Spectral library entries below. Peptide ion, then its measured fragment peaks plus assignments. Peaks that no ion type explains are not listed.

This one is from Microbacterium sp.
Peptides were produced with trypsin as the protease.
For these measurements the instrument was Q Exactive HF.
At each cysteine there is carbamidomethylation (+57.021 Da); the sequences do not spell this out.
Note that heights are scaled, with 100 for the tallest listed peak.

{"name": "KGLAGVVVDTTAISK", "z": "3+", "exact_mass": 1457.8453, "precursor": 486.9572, "mz": [129.103, 147.113, 201.124, 234.144, 299.208, 347.231, 370.244, 427.265, 498.340, 519.317, 526.334, 620.359, 625.402, 735.387, 834.450], "i": [90, 22, 36, 36, 11, 11, 14, 13, 14, 12, 100, 13, 71, 47, 17], "annotation": ["y1-H2O", "y1", "y4-NH3++", "y2", "b3", "y3", "b4", "b5", "a6", "y5", "b6", "y6", "b7", "y7", "y8"]}
Confidence in the match: 99%

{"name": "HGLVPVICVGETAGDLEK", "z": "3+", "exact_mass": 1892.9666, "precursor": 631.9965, "mz": [133.043, 147.113, 173.092, 187.072, 195.089, 232.112, 244.094, 252.650, 258.146, 260.106, 274.122, 276.155, 286.140, 288.119, 290.160, 308.172, 317.128, 379.244, 389.240, 407.241, 561.287, 575.368, 603.362, 716.446, 733.372, 844.402, 862.409, 876.476, 901.430, 919.438, 1018.509, 1178.533], "i": [61, 12, 6, 9, 16, 32, 6, 5, 11, 10, 10, 11, 6, 5, 10, 25, 6, 16, 18, 94, 27, 9, 100, 52, 31, 5, 15, 31, 9, 99, 32, 17], "annotation": ["Imm-C(cam)", "y1", "internal-TA", "internal-GE", "b2", "internal-CV-CO", "internal-AGD", "b5++", "y2-H2O", "internal-CV", "internal-IC", "y2", "internal-VGE", "internal-GET", "b3-H2O", "b3", "internal-CVG", "a4", "y3", "b4", "y5", "a6", "b6", "b7", "y7", "y8-H2O", "y8", "b8", "y9-H2O", "y9", "y10", "y11"]}
Confidence in the match: 99%

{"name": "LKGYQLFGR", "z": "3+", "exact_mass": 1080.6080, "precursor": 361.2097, "mz": [84.045, 84.081, 86.097, 101.071, 112.087, 120.081, 136.076, 158.093, 175.119, 193.098, 215.114, 221.091, 232.140, 242.187, 299.205, 379.209, 492.294, 573.304, 603.325, 823.405], "i": [21, 16, 100, 9, 2, 36, 24, 9, 25, 9, 9, 4, 29, 5, 2, 49, 15, 3, 5, 2], "annotation": ["Imm-Q-NH3", "Imm-K-NH3", "Imm-L/I", "Imm-Q", "Imm-R-NH3", "Imm-F", "Imm-Y", "y1-NH3", "y1", "internal-GY-CO", "y2-NH3", "internal-GY", "y2", "b2", "b3", "y3", "y4", "b5-NH3", "y5-NH3", "y7-NH3"]}
Confidence in the match: 98%

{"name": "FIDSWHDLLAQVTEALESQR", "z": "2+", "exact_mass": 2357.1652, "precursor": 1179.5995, "mz": [175.120, 185.129, 233.166, 243.134, 253.094, 298.215, 390.210, 519.257, 703.378, 758.366, 786.358, 901.379, 933.466, 1014.468, 1032.530, 1127.554, 1160.601, 1198.587, 1231.627, 1326.646, 1344.714, 1425.704, 1457.796, 1572.821, 1709.878], "i": [22, 15, 7, 7, 8, 7, 24, 8, 24, 7, 8, 33, 32, 44, 31, 28, 34, 20, 100, 16, 47, 9, 38, 41, 30], "annotation": ["y1", "internal-LA", "a2", "internal-LE", "internal-HD", "internal-LLA", "y3", "y4", "y6", "a6", "b6", "b7", "y8", "b8", "y9", "b9", "y10", "b10", "y11", "b11", "y12", "b12", "y13", "y14", "y15"]}
Confidence in the match: 90%

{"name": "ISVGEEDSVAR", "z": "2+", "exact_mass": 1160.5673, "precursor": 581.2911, "mz": [86.097, 129.103, 157.097, 159.113, 173.129, 175.119, 183.113, 187.108, 201.123, 246.156, 282.181, 432.256, 547.284, 805.365, 862.390, 961.458, 1030.485, 1048.487], "i": [94, 3, 11, 26, 35, 17, 11, 7, 31, 5, 6, 20, 16, 7, 100, 40, 4, 38], "annotation": ["Imm-L/I", "internal-VG-CO", "internal-VG", "internal-SV-CO", "a2", "y1", "b2-H2O", "internal-SV", "b2", "y2", "b3-H2O", "y4", "y5", "y7", "y8", "y9", "y10-H2O", "y10"]}
Confidence in the match: 99%